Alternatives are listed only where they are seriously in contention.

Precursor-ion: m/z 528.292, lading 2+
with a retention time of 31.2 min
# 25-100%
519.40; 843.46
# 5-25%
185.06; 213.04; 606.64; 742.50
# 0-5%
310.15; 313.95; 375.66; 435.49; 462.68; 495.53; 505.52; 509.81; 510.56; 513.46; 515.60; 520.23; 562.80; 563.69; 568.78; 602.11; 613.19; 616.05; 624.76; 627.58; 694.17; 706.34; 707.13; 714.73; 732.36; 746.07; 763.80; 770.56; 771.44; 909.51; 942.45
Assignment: IVTDGFLYK (99%)
Chemical formula: C51H78N10O14
Intensity explained: 76%
Bonds covered: 4 of 8
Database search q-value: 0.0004
Protein: Aldehyde-alcohol dehydrogenase (adhE, A0A136WFY6)
Location: 501-509
Order not shown by the fragments: G5-K9
Assignments:
mz,ion
185.06,a2
213.04,b2
519.40,p-H2O++
627.58,y5
742.50,y6
843.46,y7
942.45,y8

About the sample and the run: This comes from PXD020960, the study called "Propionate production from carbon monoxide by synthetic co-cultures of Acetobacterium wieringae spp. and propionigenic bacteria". Species in the dataset: Acetobacterium wieringae and Anaerotignum neopropionicum DSM 3847. The study asks how a synthetic co-culture of the carboxydotrophic acetogen Acetobacterium wieringae strain JM and the propionigenic Anaerotignum neopropionicum converts carbon monoxide into propionate. Co-cultures grown on CO with acetate were sampled for proteomics at the acetogenic phase (day 4) and at later propionigenic phases (days 11 and 15); gel lanes were cut into slices and measured separately. Sample conditions: strain: Acetobacterium wieringae strain JM + Anaerotignum neopropionicum DSM 3847; material: cell pellet; treatment: carbon monoxide with 20 mM acetate; medium: basal medium with 1 mM formate, 0.1 g/L yeast extract, 20 mM acetate, CO/N2/CO2 (50:30:20) headspace; time: day 15; extract: SDS lysate, in-gel trypsin digest; fraction: gel slice 1. Proteins were digested with trypsin. Instrument used: LTQ Orbitrap. Fragmentation used: CID. Expect fragment mass errors of up to 0.5 m/z.